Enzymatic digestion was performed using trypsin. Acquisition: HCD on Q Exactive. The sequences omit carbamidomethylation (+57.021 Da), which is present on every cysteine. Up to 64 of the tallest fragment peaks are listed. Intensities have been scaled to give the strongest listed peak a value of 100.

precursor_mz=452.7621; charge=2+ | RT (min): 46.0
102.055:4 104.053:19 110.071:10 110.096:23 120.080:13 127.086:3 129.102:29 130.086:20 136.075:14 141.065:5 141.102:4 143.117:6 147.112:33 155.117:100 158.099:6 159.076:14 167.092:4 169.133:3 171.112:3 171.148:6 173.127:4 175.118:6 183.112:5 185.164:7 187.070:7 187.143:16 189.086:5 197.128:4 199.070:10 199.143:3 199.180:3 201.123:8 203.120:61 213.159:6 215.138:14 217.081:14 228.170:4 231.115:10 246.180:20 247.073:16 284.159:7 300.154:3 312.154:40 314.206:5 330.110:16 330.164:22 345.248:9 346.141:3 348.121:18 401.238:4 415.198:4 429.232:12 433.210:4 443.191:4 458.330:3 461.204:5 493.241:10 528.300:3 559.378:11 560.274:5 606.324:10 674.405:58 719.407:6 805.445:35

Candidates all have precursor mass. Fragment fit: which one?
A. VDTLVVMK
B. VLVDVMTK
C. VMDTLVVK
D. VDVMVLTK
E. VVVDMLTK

VMDTLVVK, candidate C. Per candidate, the matched b and y ions number 4 for A, 3 for B, 10 for C, 2 for D and 3 for E.

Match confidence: 99%
Annotation: 147.112: y1, 246.180: y2, 345.248: y3, 458.330: y4, 559.378: y5, 674.405: y6, 805.445: y7, 231.115: b2, 346.141: b3, 560.274: b5, 129.102: y1-H2O, 130.086: y1-NH3, 228.170: y2-H2O, 203.120: a2, 312.154: int(DTL-H2O), 314.206: int(TLV), 330.110: int(MDT-H2O), 330.164: int(DTL), 348.121: int(MDT), 429.232: int(DTLV), 461.204: int(MDTL), 104.053: imm. M
Another precursor seems to contribute: DALLGTGMK (2+, m/z 453.24): 187.070: b2, 300.154: b3, 493.241: y5, 606.324: y6, 719.407: y7